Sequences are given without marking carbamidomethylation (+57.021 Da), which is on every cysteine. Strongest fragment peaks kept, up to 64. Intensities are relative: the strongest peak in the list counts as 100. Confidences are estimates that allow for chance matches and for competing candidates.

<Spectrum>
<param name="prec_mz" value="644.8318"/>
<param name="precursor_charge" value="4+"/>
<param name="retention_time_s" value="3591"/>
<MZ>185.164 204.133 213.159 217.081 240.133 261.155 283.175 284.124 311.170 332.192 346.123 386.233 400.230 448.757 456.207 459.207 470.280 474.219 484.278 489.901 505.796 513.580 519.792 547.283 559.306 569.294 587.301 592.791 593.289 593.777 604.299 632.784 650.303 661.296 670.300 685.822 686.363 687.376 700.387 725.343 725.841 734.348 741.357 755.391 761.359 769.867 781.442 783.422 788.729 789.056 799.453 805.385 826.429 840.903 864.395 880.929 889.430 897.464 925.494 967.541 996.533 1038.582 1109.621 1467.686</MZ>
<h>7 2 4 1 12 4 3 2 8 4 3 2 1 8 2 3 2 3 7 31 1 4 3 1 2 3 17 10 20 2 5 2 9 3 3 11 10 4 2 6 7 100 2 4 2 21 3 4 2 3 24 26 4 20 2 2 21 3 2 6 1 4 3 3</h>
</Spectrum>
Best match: VIKTDELPAAAPADSAREHGSQAGGK
Certainty: very strong, 99%
Alternatives: none close
PTMs: none | Chemical formula: C108H178N34O39 | Monoisotopic mass: 2575.2990 Da | Precursor error: -0.4 ppm | Share of listed intensity explained: 85% | Species: Mus musculus | Observed mass: 2575.298 Da
Ions assigned: 185.164: a2 | 204.133: y2 | 213.159: b2 | 217.081: int. TD | 240.133: int. PAA | 261.155: y3 | 284.124: int. PAD | 311.170: int. PAAA | 332.192: y4 | 346.123: int. TDE | 400.230: b7²⁺ | 448.757: b8²⁺ | 459.207: int. TDEL | 474.219: int. KTDE | 484.278: b9²⁺ | 489.901: y15³⁺ | 513.580: y16³⁺ | 519.792: b10²⁺ | 547.283: y6 | 592.791: y12²⁺ | 593.289: y19³⁺ | 604.299: y7 | 650.303: y13²⁺ | 685.822: y14²⁺ | 686.363: b6 | 725.343: y15-H2O²⁺ | 725.841: y15-NH3²⁺ | 734.348: y15²⁺ | 741.357: y8 | 761.359: y16-NH3²⁺ | 769.867: y16²⁺ | 781.442: b7-H2O | 799.453: b7 | 805.385: y17²⁺ | 840.903: y18²⁺ | 889.430: y19²⁺ | 967.541: b9 | 1038.582: b10 | 1109.621: b11 | 1467.686: y15

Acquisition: Organisms in this study: Homo sapiens and Mus musculus. The protease used was trypsin. The mass spectrometer used for acquisition was Q Exactive.